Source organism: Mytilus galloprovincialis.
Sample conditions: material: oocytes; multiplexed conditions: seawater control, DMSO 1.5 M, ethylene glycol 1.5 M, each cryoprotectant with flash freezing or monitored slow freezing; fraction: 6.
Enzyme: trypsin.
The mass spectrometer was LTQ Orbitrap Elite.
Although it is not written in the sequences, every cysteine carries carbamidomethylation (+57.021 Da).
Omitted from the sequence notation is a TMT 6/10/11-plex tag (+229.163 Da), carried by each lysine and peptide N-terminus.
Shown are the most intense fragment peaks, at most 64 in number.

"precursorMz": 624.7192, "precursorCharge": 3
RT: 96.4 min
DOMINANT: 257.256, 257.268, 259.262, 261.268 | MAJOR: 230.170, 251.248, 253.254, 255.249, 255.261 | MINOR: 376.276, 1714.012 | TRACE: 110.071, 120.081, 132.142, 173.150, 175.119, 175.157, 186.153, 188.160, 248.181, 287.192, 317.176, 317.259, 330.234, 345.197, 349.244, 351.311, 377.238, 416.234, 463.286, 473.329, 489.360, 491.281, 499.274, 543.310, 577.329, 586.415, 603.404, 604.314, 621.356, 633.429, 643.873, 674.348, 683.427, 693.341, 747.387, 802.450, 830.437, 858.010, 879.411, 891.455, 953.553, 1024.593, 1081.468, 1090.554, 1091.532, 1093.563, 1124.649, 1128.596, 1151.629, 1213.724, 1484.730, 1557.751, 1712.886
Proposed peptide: GSTEPLKDLPK
Assignment confidence: probable
Chemical formula: C76[13C]12H149N16[15N]3O24
Theoretical neutral mass: 1871.1336 Da
Precursor mass error: +1.1 ppm
Explained intensity: 12%
Bonds covered: 5 of 10
Precursor neutral mass: 1871.136 Da
Annotated peaks: intact tag 230.17, b1 287.19, y1 376.28, y2 473.33, y3 586.42, b4 604.31, b8²⁺ 643.87, y4-H2O 683.43